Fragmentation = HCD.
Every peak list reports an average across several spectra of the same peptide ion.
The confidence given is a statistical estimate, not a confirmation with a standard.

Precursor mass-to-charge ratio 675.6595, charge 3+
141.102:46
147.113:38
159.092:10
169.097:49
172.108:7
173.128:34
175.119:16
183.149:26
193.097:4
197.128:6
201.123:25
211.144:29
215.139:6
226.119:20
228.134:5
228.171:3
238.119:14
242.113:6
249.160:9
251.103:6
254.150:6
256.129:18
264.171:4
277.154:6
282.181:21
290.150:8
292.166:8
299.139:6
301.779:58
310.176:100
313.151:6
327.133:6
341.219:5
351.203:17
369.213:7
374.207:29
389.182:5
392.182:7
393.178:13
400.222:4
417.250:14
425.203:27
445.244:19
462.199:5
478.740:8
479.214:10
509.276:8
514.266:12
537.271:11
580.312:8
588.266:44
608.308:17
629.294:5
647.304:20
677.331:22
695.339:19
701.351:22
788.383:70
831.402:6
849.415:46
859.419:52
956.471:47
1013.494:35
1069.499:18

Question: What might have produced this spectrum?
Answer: APLYYSPGYGPASLYDYK 99%

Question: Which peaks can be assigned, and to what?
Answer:
| m/z | ion |
|---|---|
| 147.113 | y1 |
| 310.176 | y2 |
| 425.203 | y3 |
| 588.266 | y4 |
| 701.351 | y5 |
| 788.383 | y6 |
| 859.419 | y7 |
| 956.471 | y8 |
| 478.740 | y8++ |
| 1013.494 | y9 |
| 169.097 | b2 |
| 282.181 | b3 |
| 445.244 | b4 |
| 608.308 | b5 |
| 695.339 | b6 |
| 849.415 | b8 |
| 1069.499 | b10 |
| 292.166 | y2-H2O |
| 264.171 | b3-H2O |
| 677.331 | b6-H2O |
| 831.402 | b8-H2O |
| 141.102 | a2 |
| 417.250 | a4 |
| 580.312 | a5 |
| 173.128 | int. SL-CO |
| 183.149 | int. PL-CO |
| 201.123 | int. SL |
| 211.144 | int. PL |
| 226.119 | int. GPA |
| 238.119 | int. PAS-H2O |
| 242.113 | int. SPG |
| 249.160 | int. LY-CO |
| 251.103 | int. YS |
| 256.129 | int. PAS |
| 277.154 | int. LY |
| 299.139 | int. YY-CO |
| 313.151 | int. GPAS |
| 327.133 | int. YY |
| 369.213 | int. PASL |
| 374.207 | int. PLY |
| 389.182 | int. YGPA |
| 392.182 | int. LYD |
| 479.214 | int. SLYD |
| 537.271 | int. PLYY |
| 647.304 | int. PASLYD |